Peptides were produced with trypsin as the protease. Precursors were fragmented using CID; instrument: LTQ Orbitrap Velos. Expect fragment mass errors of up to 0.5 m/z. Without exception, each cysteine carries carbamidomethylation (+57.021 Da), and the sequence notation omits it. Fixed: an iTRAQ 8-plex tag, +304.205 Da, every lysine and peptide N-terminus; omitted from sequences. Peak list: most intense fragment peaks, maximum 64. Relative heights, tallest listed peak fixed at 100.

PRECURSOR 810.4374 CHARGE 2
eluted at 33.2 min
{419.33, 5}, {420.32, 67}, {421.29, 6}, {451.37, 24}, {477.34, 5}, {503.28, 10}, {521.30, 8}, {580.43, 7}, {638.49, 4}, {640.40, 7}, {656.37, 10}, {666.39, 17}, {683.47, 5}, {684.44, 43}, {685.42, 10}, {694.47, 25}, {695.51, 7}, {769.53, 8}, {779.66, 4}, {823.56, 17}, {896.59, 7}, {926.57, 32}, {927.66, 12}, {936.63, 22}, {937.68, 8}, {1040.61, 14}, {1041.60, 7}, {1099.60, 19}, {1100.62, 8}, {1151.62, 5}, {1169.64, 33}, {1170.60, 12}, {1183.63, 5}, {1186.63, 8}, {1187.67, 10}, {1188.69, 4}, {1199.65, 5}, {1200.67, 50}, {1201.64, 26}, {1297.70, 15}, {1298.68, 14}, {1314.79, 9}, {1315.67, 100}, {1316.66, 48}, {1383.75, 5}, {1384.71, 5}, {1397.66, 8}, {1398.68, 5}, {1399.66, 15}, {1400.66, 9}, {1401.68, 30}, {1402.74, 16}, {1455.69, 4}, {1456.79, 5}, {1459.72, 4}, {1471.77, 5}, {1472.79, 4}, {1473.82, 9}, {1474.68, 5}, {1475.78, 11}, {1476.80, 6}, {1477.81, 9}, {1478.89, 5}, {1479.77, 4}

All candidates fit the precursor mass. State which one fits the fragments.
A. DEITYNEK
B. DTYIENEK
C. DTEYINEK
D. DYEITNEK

DTYIENEK, choice B. b and y ion matches: 8 for A, 13 for B, 10 for C and 8 for D.

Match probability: 99%
Ions assigned:
420.32 b1
421.29 b1 M+1
451.37 y1
503.28 b2-H2O
521.30 b2
580.43 y2
656.37 a3
666.39 b3-H2O
684.44 b3
685.42 b3 M+1
694.47 y3
695.51 y3 M+1
769.53 a4
823.56 y4
926.57 b5
927.66 b5 M+1
936.63 y5
937.68 y5 M+1
1040.61 b6
1041.60 b6 M+1
1099.60 y6
1100.62 y6 M+1
1151.62 b7-H2O
1169.64 b7
1170.60 b7 M+1
1183.63 y7-NH3
1200.67 y7
1201.64 y7 M+1